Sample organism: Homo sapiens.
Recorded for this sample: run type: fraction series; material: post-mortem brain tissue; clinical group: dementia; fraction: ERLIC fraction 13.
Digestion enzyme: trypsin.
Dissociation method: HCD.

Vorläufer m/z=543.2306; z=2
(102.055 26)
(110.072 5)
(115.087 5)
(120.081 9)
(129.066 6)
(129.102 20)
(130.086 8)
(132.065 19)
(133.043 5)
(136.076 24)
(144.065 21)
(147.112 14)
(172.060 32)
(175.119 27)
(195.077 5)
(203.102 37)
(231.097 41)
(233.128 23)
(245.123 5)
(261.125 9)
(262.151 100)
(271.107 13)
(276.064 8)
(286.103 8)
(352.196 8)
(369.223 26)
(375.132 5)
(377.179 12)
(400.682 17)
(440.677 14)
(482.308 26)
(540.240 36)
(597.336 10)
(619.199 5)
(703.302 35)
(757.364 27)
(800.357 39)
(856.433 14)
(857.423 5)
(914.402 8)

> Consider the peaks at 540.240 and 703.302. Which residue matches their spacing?
The spacing of 163.062 matches tyrosine (Y), whose residue mass is 163.063.

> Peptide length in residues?
Residues: 8.

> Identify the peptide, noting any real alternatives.
- (ac)-ENPYYDSR, 99%

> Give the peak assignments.
175.119: y1 | 262.151: y2 | 377.179: y3 | 540.240: y4 | 703.302: y5 | 800.357: y6 | 400.682: y6(2+) | 914.402: y7 | 172.060: b1 | 286.103: b2 | 245.123: y2-NH3 | 144.065: a1 | 233.128: int PY-CO | 261.125: int PY | 102.055: imm E | 136.076: imm Y

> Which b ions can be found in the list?
b1 and b2.

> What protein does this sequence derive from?
Clathrin heavy chain 1 (CLTC, Q00610), residues 896 to 903.

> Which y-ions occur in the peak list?
y1, y2, y3, y4, y5, y6 and y7.